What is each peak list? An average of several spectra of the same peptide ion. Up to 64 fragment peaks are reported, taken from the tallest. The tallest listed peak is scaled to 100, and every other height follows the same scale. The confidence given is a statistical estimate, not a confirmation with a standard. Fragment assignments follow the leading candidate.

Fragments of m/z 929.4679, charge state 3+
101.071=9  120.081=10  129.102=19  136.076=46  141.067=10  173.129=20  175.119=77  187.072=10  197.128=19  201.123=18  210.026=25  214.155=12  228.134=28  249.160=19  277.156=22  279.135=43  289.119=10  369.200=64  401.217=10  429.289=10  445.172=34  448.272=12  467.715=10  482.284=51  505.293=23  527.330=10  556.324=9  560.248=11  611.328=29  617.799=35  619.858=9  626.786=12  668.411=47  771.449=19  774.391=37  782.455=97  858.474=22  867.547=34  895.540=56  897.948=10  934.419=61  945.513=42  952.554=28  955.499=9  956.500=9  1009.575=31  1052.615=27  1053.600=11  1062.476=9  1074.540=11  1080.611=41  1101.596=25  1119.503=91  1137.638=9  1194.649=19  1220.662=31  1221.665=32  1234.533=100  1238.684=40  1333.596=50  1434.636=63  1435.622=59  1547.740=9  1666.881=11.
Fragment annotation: y1 +R at 175.119, y3 +GH at 369.200, y4 +I at 482.284, y5 +E at 611.328, y6 +Y at 774.391, y7 +C(+57.02) at 934.419, y7²⁺ at 467.715, y12 at 1435.622, b6 at 668.411, b7 +N at 782.455, b8 +I at 895.540, b8²⁺ at 448.272, b9 +G at 952.554, b10 +G at 1009.575, b10²⁺ at 505.293, b11 +A at 1080.611, b12 +G at 1137.638, b13 +T at 1238.684, b13-H2O at 1220.662, b13-NH3 at 1221.665, a8 at 867.547, a11 at 1052.615, internal TV-CO at 173.129, internal GQ(+0.98) at 187.072, internal TV at 201.123, internal IN at 228.134, imm Y at 136.076
Rank 1: RELGVINIGGAGTITVDGQ(+0.98)C(+57.02)YEIGHR, 0.98
Monoisotopic mass: 2785.3817 Da; Species: Escherichia coli

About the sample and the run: The sample under study is from Escherichia coli. Fragmentation type: HCD.